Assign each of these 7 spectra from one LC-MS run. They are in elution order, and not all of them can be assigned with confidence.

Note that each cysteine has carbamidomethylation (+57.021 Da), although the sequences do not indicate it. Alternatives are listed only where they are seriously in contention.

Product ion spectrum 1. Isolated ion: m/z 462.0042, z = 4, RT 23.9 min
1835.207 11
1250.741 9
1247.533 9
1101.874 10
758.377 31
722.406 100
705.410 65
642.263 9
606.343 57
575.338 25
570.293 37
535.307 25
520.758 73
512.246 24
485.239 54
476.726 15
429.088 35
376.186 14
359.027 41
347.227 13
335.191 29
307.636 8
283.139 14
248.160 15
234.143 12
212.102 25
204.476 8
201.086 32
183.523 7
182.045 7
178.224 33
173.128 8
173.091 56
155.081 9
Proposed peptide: KRASDEAPNAVVASITSK with an M+1 precursor
Confidence: highly likely, 90%
Peak annotations: int(EA-CO) 173.091, int(EA) 201.086, int(PN) 212.102, y2 234.143, int(APN) 283.139, y3 335.191, b9-NH3++ 476.726, b9++ 485.239, b10-NH3++ 512.246, b10++ 520.758, y5 535.307, b11++ 570.293, y6 606.343, y7 705.410, b7 758.377

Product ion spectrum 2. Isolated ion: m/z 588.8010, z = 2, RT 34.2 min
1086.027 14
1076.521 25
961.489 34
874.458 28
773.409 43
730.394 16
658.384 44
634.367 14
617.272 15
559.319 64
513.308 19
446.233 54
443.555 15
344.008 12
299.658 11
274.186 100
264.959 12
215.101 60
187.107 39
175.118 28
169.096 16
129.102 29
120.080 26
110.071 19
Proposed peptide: VDSTDVLGDVR with an M+1 precursor
Confidence: almost certain, 99%
Peak annotations: y1 175.118, a2 187.107, b2 215.101, y2 274.186, y4 446.233, y5 559.319, b6 617.272, y6 658.384, y7 773.409, y8 874.458, y9 961.489, y10 1076.521

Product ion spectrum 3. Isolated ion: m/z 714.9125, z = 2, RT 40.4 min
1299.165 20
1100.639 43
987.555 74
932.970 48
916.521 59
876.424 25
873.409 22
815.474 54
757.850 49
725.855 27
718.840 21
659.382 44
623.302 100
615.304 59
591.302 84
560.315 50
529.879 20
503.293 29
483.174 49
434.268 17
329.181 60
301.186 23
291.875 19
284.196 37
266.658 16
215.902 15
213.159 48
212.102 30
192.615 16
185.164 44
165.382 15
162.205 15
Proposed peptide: ASAVIATGVVGGLASR
Confidence: highly likely, 90%
Precursor mass error: +0.6 ppm
From protein: Tryptophan-rich sensory protein (MSMEG_1131, A0QRI7)
Position in protein: 10-25
Peak annotations: b3-H2O 212.102, int(AVI) 284.196, a4 301.186, b4 329.181, y5 503.293, y6 560.315, y7 659.382, y9 815.474, y10 916.521, y11 987.555, y12 1100.639

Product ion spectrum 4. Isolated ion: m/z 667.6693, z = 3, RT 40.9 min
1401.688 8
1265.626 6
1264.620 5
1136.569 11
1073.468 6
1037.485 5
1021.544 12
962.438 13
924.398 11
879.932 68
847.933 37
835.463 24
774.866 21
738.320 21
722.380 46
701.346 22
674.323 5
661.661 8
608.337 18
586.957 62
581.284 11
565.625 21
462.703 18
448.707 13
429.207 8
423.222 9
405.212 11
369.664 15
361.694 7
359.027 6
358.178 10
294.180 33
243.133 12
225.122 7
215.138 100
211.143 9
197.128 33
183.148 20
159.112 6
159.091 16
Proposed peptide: ELPIM[Oxidation]HQDWLNGKEFK
Confidence: almost certain, 99%
Precursor mass error: +1.7 ppm
Peak annotations: Imm-W 159.091, int(LP-CO) 183.148, int(LP) 211.143, a2 215.138, b2-H2O 225.122, b2 243.133, y2 294.180, int(PIM[Oxidation]) 358.178, y6++ 361.694, y3-H2O 405.212, y3 423.222, int(NGKE) 429.207, y14+++ 586.957, y5 608.337, parent-H2O+++ 661.661, y11++ 701.346, y6 722.380, int(PIM[Oxidation]HQD) 738.320, y12++ 774.866, y7 835.463, y14-CH4SO++ 847.933, y14++ 879.932, b8-H2O 962.438, y8 1021.544, y9 1136.569, y10 1264.620, y10 iso1 1265.626, y11 1401.688

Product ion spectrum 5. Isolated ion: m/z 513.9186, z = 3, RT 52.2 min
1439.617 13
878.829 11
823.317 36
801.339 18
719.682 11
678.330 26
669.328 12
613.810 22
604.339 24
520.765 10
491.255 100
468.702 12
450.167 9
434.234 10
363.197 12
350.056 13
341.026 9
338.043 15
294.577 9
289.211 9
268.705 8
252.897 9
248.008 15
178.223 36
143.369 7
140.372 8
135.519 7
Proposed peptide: SPEWTAELLGATSR with a sodium ion in place of a proton (+21.982 Da); the site is not settled
Confidence: highly likely, 90%
From protein: tRNA pseudouridine synthase A (truA, I7FGI9)
Position in protein: 246-259
Peak annotations: y3 363.197, y4 434.234, y5 491.255, y10++ 520.765, y6 604.339, y11++ 613.810, y12-H2O++ 669.328, y12++ 678.330, b7 823.317

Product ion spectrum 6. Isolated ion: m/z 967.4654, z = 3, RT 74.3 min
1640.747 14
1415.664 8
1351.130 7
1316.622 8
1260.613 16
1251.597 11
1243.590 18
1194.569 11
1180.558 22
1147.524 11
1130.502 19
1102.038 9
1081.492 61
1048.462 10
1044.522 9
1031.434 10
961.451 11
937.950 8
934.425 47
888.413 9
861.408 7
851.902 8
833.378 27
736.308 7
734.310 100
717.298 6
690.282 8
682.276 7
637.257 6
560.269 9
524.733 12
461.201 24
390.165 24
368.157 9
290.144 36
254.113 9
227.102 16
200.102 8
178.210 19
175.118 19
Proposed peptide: QAADQNADLVVLPEYAVFTVPTMDDR and a sodium ion in place of a proton (+21.982 Da), position not fixed by the fragments
Confidence: highly likely, 90%
From protein: Nitrilase/cyanide hydratase and apolipoprotein N-acyltransferase (MSMEG_3347, A0QXL6)
Position in protein: 29-54
Peak annotations: y1 175.118, b2 200.102, int(PE) 227.102, b3-NH3 254.113, y2 290.144, int(PEY) 390.165, int(PEYA) 461.201, int(PEYAV) 560.269, y5 637.257, y6 734.310, y7 833.378, y8 934.425, parent-H2O+++ 961.451, b10-NH3 1031.434, b10 1048.462, y9 1081.492, b11-NH3 1130.502, b11 1147.524, y10 1180.558, b12-NH3 1243.590, y11 1251.597, b12 1260.613, y24++ 1351.130, y14 1640.747

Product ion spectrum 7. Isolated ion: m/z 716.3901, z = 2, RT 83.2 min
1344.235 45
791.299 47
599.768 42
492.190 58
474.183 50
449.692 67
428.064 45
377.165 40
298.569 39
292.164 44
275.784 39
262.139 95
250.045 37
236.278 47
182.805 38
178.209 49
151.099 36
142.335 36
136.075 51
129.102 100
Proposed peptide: KPSTLEIASEIDK with an M+1 precursor
Confidence: about even, 60%
Other possibilities: another sequence or form - about even, 40%
Peak annotations: y1-H2O 129.102, y2 262.139

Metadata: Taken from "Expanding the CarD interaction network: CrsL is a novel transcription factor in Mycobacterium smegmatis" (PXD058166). The sample derives from Mycolicibacterium smegmatis. FLAG pull-downs were used to find interaction partners of the essential transcription factor CarD and of ApeB in Mycobacterium smegmatis. Eluates from CarD-FLAG, ApeB-FLAG and untagged wild-type strains were analysed at exponential and stationary growth phase, one run each. Recorded for this sample: material: cells; genotype: wild type (untagged); time: stationary phase (24 h); medium: Middlebrook 7H9 with 0.2% glycerol and 0.05% Tween 80; extract: anti-FLAG immunoprecipitation eluate. Proteins were subjected to digestion with trypsin. Mass spectrometer Orbitrap Fusion Lumos, fragmentation HCD.